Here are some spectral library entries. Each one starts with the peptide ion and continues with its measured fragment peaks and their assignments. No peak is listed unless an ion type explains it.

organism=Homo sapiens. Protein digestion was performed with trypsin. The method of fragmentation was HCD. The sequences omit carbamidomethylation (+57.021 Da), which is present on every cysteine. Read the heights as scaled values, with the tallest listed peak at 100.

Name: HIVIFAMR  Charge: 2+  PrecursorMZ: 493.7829
849.505;21 y7+
736.416;100 y6+
637.348;22 y5+
524.264;8 y4+
507.235;3 y4-NH3+
431.266;4 int. VIFA
377.200;2 y3+
360.228;4 int. VIF
350.216;6 b3+
332.207;16 b3-H2O+
289.133;6 y2-NH3+
251.150;43 b2+
223.155;82 a2+
213.159;6 int. IV
185.164;4 int. IV-CO
175.119;17 y1+
158.092;2 y1-NH3+
120.081;10 imm(F)
112.087;2 imm(R-NH3)
110.072;51 imm(H)
ID confidence: almost certain